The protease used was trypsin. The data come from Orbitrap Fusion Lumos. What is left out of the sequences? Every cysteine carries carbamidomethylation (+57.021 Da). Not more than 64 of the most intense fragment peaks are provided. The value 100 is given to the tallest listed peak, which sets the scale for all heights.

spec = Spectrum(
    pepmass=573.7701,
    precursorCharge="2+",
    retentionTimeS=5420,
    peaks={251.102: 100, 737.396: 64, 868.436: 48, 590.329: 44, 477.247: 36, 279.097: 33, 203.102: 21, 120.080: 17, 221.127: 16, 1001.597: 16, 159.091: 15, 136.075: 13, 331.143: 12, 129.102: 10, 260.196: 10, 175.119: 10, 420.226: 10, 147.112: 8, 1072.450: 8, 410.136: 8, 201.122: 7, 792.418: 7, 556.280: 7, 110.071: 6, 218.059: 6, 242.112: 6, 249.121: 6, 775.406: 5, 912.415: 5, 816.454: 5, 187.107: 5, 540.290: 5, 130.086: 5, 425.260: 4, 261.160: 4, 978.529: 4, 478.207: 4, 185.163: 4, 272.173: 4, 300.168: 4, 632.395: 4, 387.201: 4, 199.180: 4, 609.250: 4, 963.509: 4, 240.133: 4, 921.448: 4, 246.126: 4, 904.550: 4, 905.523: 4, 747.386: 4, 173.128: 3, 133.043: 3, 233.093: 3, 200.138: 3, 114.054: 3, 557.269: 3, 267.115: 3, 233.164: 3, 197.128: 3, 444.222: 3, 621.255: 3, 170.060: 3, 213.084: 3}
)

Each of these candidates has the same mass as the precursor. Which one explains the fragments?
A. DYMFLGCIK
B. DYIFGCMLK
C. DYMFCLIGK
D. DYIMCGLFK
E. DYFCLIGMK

Answer: A, DYMFLGCIK. Matched b and y ions stand at 9 for A, 4 for B, 6 for C, 3 for D and 3 for E.

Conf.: 99%
Assigned peaks:
251.10 → a2
737.40 → y6
868.44 → y7
590.33 → y5
477.25 → y4
279.10 → b2
120.08 → imm(F)
136.08 → imm(Y)
331.14 → internal LGC
129.10 → y1-H2O
260.20 → y2
420.23 → y3
147.11 → y1
410.14 → b3
218.06 → internal GC
130.09 → y1-NH3
261.16 → internal FL
478.21 → internal FLGC
133.04 → imm(C(cam))
233.16 → internal FL-CO
444.22 → internal LGCI